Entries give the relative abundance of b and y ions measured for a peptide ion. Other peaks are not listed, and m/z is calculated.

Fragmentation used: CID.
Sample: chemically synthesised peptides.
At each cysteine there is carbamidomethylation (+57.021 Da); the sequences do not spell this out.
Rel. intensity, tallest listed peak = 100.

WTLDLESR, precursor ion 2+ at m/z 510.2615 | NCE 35
```text
#1 (175.1190,3) y_1
#2 (252.6425,1) y_4++
#3 (262.1510,23) y_2
#4 (288.1343,25) b_2
#5 (310.1559,1) y_5++
#6 (366.6980,1) y_6++
#7 (391.1936,29) y_3
#8 (401.2183,1) b_3
#9 (417.2218,1) y_7++
#10 (504.2776,12) y_4
#11 (516.2453,2) b_4
#12 (619.3046,30) y_5
#13 (629.3293,3) b_5
#14 (732.3887,100) y_6
#15 (758.3719,4) b_6
#16 (833.4363,14) y_7
#17 (845.4039,1) b_7
```

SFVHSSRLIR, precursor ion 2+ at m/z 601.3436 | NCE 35
```text
#1 (175.1190,18) y_1
#2 (235.1077,17) b_2
#3 (288.2030,10) y_2
#4 (323.1532,1) b_6++
#5 (334.1761,3) b_3
#6 (366.2298,5) y_6++
#7 (401.2037,20) b_7++
#8 (401.2871,20) y_3
#9 (434.7592,36) y_7++
#10 (457.7458,24) b_8++
#11 (471.2350,31) b_4
#12 (484.2934,35) y_8++
#13 (514.2878,22) b_9++
#14 (557.3882,23) y_4
#15 (558.2671,35) b_5
#16 (644.4202,12) y_5
#17 (645.2991,5) b_6
#18 (731.4523,18) y_6
#19 (801.4002,15) b_7
#20 (868.5112,12) y_7
#21 (914.4843,13) b_8
#22 (967.5796,5) y_8
#23 (1027.5684,100) b_9
#24 (1114.6479,1) y_9
```

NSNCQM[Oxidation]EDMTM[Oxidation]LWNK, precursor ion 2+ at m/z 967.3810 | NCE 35
```text
#1 (447.2350,100) y_3
#2 (470.2250,10) y_7++
#3 (476.1558,10) b_4
#4 (560.3191,76) y_4
#5 (592.2598,7) y_9++
#6 (604.2144,12) b_5
#7 (707.3545,56) y_5
#8 (729.8067,16) y_11++
#9 (751.2498,17) b_6
#10 (808.4022,57) y_6
#11 (809.8221,45) y_12++
#12 (866.8435,49) y_13++
#13 (880.2924,8) b_7
#14 (910.3596,38) y_14++
#15 (939.4427,85) y_7
#16 (995.3193,32) b_8
#17 (1054.4696,53) y_8
#18 (1126.3599,5) b_9
#19 (1183.5122,50) y_9
#20 (1227.4075,8) b_10
#21 (1330.5476,64) y_10
#22 (1374.4429,26) b_11
#23 (1458.6062,30) y_11
#24 (1487.5270,74) b_12
#25 (1618.6368,38) y_12
#26 (1673.6063,35) b_13
#27 (1787.6492,25) b_14
```

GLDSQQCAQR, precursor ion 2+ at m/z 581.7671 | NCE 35
```text
#1 (171.1128,3) b_2
#2 (175.1190,10) y_1
#3 (286.1397,13) b_3
#4 (303.1775,21) y_2
#5 (373.1718,10) b_4
#6 (374.2146,30) y_3
#7 (395.6849,5) y_6++
#8 (439.2009,23) y_7++
#9 (496.7144,93) y_8++
#10 (501.2303,22) b_5
#11 (534.2453,61) y_4
#12 (553.2564,5) y_9++
#13 (629.2889,13) b_6
#14 (662.3039,100) y_5
#15 (789.3196,8) b_7
#16 (790.3624,35) y_6
#17 (860.3567,13) b_8
#18 (877.3945,25) y_7
#19 (988.4153,18) b_9
#20 (992.4214,19) y_8
```

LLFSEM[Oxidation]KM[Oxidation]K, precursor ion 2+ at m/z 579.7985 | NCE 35
```text
#1 (227.1754,18) b_2
#2 (285.1429,1) y_4++
#3 (294.1482,7) y_2
#4 (349.6642,1) y_5++
#5 (374.2438,4) b_3
#6 (393.1802,3) y_6++
#7 (422.2432,4) y_3
#8 (433.2280,2) b_7++
#9 (461.2758,2) b_4
#10 (466.7144,100) y_7++
#11 (506.7457,4) b_8++
#12 (523.2565,22) y_8++
#13 (569.2786,12) y_4
#14 (590.3184,2) b_5
#15 (698.3212,7) y_5
#16 (737.3538,2) b_6
#17 (785.3532,35) y_6
#18 (865.4488,7) b_7
#19 (932.4216,51) y_7
#20 (1012.4842,6) b_8
#21 (1045.5056,1) y_8
```

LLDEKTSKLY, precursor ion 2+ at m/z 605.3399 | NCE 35
```text
#1 (182.0812,8) y_1
#2 (227.1754,13) b_2
#3 (295.1652,16) y_2
#4 (300.1736,1) b_5++
#5 (306.1736,1) y_5++
#6 (342.2024,11) b_3
#7 (370.2211,3) y_6++
#8 (394.2134,1) b_7++
#9 (423.2602,6) y_3
#10 (434.7424,7) y_7++
#11 (458.2609,7) b_8++
#12 (471.2449,10) b_4
#13 (492.2558,41) y_8++
#14 (510.2922,6) y_4
#15 (514.8030,100) b_9++
#16 (548.7979,18) y_9++
#17 (599.3399,1) b_5
#18 (611.3399,5) y_5
#19 (700.3876,7) b_6
#20 (739.4349,12) y_6
#21 (787.4196,5) b_7
#22 (868.4775,14) y_7
#23 (915.5146,29) b_8
#24 (983.5044,33) y_8
#25 (1028.5986,6) b_9
#26 (1096.5885,1) y_9
```

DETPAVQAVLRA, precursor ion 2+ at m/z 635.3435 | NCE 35
```text
#1 (245.0768,12) b_2
#2 (246.1561,9) y_2
#3 (329.2057,1) y_6++
#4 (346.1245,23) b_3
#5 (359.2401,12) y_3
#6 (378.7400,1) y_7++
#7 (414.2585,1) y_8++
#8 (443.1772,1) b_4
#9 (458.3085,7) y_4
#10 (462.7849,46) y_9++
#11 (513.3087,22) y_10++
#12 (514.2144,16) b_5
#13 (529.3456,10) y_5
#14 (590.8196,100) b_11++
#15 (613.2828,18) b_6
#16 (657.4042,25) y_6
#17 (741.3414,5) b_7
#18 (756.4727,8) y_7
#19 (812.3785,5) b_8
#20 (827.5098,5) y_8
#21 (911.4469,12) b_9
#22 (924.5625,65) y_9
#23 (1024.5310,15) b_10
#24 (1025.6102,14) y_10
#25 (1154.6528,1) y_11
#26 (1180.6321,1) b_11
```